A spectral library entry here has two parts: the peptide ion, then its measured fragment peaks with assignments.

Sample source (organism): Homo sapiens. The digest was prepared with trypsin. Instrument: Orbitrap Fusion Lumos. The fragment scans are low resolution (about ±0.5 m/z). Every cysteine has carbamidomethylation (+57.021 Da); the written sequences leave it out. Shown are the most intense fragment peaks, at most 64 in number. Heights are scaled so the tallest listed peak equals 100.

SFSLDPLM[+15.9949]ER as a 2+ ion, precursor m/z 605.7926
- [201.08, 23.55]
- [207.17, 66.70] "a2+"
- [211.13, 6.03]
- [213.06, 6.34]
- [216.08, 7.45]
- [223.13, 13.01]
- [227.11, 6.49]
- [229.12, 12.27]
- [235.14, 34.62] "b2+"
- [251.26, 7.86]
- [261.05, 6.82]
- [277.11, 6.61]
- [303.07, 6.30]
- [304.14, 22.96] "y2+ or b3-H2O+"
- [316.06, 8.45]
- [322.17, 19.08] "b3+"
- [323.09, 6.40]
- [331.09, 7.16]
- [347.55, 6.48]
- [358.17, 6.06]
- [380.28, 10.99]
- [388.37, 7.42]
- [389.16, 6.56]
- [417.23, 6.04] "b4-H2O+"
- [423.74, 10.65]
- [435.09, 7.64]
- [440.29, 5.87]
- [451.09, 6.40] "y3+"
- [453.54, 7.01]
- [456.23, 6.54]
- [476.15, 7.71]
- [482.22, 7.40]
- [498.26, 6.01]
- [505.45, 7.46]
- [522.69, 7.82]
- [541.14, 6.20]
- [551.06, 10.30]
- [570.18, 9.80]
- [586.93, 6.75]
- [588.35, 14.92]
- [597.22, 54.93] "precursor-H2O++"
- [613.24, 8.89]
- [621.97, 6.69]
- [630.83, 5.88]
- [634.08, 8.79]
- [645.14, 11.10]
- [646.10, 6.19]
- [661.37, 100.00] "y5+"
- [662.92, 7.14]
- [682.89, 6.72]
- [690.24, 6.77]
- [706.78, 5.99]
- [712.24, 18.69]
- [745.21, 6.49]
- [776.26, 35.01] "y6+"
- [777.09, 8.75] "y6+ M+1"
- [786.61, 8.96]
- [801.41, 6.40]
- [812.69, 6.29]
- [825.39, 11.66]
- [889.32, 11.80] "y7+ or b8-H2O+"
- [912.44, 23.32]
- [950.39, 6.97]
- [976.55, 45.87] "y8+"
Estimated probability: 99%

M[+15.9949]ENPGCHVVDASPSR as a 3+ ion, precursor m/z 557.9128
- [242.21, 30.25]
- [244.20, 26.64]
- [248.95, 21.46]
- [251.11, 23.54]
- [259.13, 19.40] "b2-H2O+ or y5++"
- [277.09, 25.95] "b2+"
- [331.07, 21.18]
- [349.18, 20.17]
- [359.22, 18.80] "y3+"
- [391.05, 24.41] "b3+"
- [421.80, 19.93] "b7++"
- [439.49, 50.39]
- [447.73, 36.43]
- [448.39, 52.05]
- [486.18, 20.64]
- [493.14, 49.93]
- [512.93, 20.62]
- [514.84, 18.64]
- [517.31, 43.12] "y5+"
- [518.38, 25.22]
- [528.05, 25.05]
- [530.79, 22.97]
- [536.86, 75.54]
- [549.33, 20.68]
- [550.20, 37.13]
- [552.45, 39.97]
- [553.17, 21.34]
- [560.13, 25.49]
- [563.25, 31.49]
- [597.32, 23.23]
- [630.24, 19.29]
- [632.30, 48.19] "y6+"
- [633.22, 40.23]
- [634.19, 39.70]
- [641.42, 68.75] "y12++"
- [642.28, 100.00]
- [643.23, 19.14]
- [647.92, 21.47]
- [650.48, 24.22]
- [657.80, 55.08]
- [681.12, 23.29]
- [689.31, 25.88]
- [690.29, 23.68]
- [691.90, 25.61]
- [696.02, 20.53]
- [708.65, 22.06]
- [719.98, 22.96]
- [721.93, 23.12]
- [731.18, 75.34] "y7+"
- [732.17, 40.16] "y7+ M+1"
- [733.03, 34.03]
- [734.47, 24.18]
- [744.83, 21.74]
- [755.41, 25.83]
- [764.04, 18.65]
- [766.24, 24.28]
- [767.24, 26.54]
- [769.00, 43.95]
- [778.19, 20.23]
- [779.22, 37.18]
- [788.34, 45.78]
- [847.42, 35.30]
- [866.48, 36.21]
- [908.36, 25.32]
Estimated probability: 98%